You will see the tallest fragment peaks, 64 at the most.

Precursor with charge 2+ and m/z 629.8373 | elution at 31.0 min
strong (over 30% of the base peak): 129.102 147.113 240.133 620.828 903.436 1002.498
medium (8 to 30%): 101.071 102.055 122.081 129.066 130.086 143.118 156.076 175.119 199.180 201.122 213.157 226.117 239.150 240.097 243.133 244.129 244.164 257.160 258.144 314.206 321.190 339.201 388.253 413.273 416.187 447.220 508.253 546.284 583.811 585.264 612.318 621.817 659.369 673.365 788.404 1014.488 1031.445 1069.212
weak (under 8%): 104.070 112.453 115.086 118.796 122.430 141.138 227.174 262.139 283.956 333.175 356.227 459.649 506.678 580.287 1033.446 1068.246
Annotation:
129.102 y1-18
620.828 precursor-18(2+)
1002.498 y9
240.133 b2-17
903.436 y8
147.113 y1
239.150 b2-18
546.284 y5
447.220 y4
788.404 y7
130.086 y1-17
339.201 b3-17
244.129 y2-18
321.190 y6-18(2+)
102.055 immonium E
659.369 y6
243.133 internal EI
257.160 b2
101.071 a1
213.157 internal IV
262.139 y2
333.175 y3
356.227 b3
Call: QKVDEIVNADK
P(correct): 99%
Formula: C53H91N15O20; Error: +2.8 ppm; Bond coverage: 9 of 10; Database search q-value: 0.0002; Protein match: Peroxidase (AXG93_4027s1230, A0A176W710); Protein positions: 44-54; Taxon: Marchantia polymorpha; Observed mass: 1257.660 Da; Stretches of unproven order: Q1-K2

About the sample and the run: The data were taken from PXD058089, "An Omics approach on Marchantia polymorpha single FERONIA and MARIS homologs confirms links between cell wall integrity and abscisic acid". Organism of origin: Marchantia polymorpha. Recorded for this sample: run type: fraction series; material: thallus with rhizoids; pooled conditions: Tak-1, Tak-2, Mpfer-1, Mpmri-1; extract: strong cation exchange fractionation; fraction: SCX fraction 6. The digest was prepared with trypsin. Acquisition details: instrument Q Exactive Plus, fragmentation HCD.